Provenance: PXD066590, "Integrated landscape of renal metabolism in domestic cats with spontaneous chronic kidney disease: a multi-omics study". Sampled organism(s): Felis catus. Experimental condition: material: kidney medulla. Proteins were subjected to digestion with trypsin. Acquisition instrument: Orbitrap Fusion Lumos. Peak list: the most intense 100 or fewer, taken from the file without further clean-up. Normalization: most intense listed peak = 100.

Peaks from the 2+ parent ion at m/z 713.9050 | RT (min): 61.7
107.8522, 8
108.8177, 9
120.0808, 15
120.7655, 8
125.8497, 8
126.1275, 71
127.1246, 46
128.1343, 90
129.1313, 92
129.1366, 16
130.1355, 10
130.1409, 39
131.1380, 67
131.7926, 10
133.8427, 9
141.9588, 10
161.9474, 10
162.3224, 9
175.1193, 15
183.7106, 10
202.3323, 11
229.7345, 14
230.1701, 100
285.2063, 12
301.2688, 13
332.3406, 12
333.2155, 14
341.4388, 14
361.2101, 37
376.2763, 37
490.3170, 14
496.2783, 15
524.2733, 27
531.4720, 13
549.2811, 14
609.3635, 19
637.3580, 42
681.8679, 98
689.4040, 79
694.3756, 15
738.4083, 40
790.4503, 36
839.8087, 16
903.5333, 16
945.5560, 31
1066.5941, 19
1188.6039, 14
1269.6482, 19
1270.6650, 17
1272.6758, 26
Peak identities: 126.1275 tag reporter, 127.1246 tag reporter, 128.1343 tag reporter, 129.1313 tag reporter, 129.1366 tag reporter, 130.1355 tag reporter, 130.1409 tag reporter, 131.1380 tag reporter, 230.1701 whole tag, 333.2155 a_1, 361.2101 b_1, 376.2763 y_1, 496.2783 a_2, 524.2733 b_2, 609.3635 a_3, 637.3580 b_3, 689.4040 y_4, 738.4083 b_4, 790.4503 y_5, 903.5333 y_6, 1066.5941 y_7
Ranked matches:
1. (tmt)-MYLTPSEK(tmt) - 0.99
Mods: a TMT 6/10/11-plex tag on the N-terminus and a TMT 6/10/11-plex tag on K8
Molecular formula: C59[13C]8H109N11[15N]2O18S
Error: +0.8 ppm
Explained intensity: 66%
Bond coverage: 5 of 7
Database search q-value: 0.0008
Neutral mass: 1425.795 Da